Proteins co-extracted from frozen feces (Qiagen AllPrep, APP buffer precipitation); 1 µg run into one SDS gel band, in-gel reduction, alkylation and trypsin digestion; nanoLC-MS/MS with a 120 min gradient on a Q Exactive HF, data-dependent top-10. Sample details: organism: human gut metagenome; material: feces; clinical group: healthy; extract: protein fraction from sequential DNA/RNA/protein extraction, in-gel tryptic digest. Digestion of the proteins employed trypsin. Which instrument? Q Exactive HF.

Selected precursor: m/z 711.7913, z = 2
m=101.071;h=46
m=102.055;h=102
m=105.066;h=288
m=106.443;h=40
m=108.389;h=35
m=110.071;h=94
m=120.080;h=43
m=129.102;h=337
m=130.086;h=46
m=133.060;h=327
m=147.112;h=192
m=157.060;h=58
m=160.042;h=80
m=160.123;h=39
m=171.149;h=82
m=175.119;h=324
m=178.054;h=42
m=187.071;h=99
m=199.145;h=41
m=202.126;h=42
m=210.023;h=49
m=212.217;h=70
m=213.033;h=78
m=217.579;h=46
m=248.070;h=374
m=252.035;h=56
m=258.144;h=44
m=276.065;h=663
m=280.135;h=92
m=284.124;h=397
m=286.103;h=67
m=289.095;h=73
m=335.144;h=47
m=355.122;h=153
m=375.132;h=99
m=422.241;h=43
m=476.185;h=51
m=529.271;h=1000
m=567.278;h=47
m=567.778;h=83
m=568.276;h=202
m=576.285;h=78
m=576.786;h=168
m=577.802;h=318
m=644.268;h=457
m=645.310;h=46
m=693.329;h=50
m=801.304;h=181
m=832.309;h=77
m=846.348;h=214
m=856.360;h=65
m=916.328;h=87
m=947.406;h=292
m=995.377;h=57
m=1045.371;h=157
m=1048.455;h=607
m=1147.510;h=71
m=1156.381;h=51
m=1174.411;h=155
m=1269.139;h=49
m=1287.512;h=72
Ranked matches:
1. DC(+57.02)VTTSDDPQER (99%)
Modifications: carbamidomethylation on C2
Calculated monoisotopic mass: 1421.5729 Da
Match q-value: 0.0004
Precursor neutral mass: 1421.568 Da
Order not fixed by the main ion series: D1-C2, S6-D8, P9-E11
Peaks accounted for: 101.071 is Q immonium; 102.055 is E immonium; 175.119 is y1; 248.070 is a2; 276.065 is b2; 375.132 is b3; 476.185 is b4; 529.271 is y4; 846.348 is y7; 947.406 is y8; 1048.455 is y9; 1147.510 is y10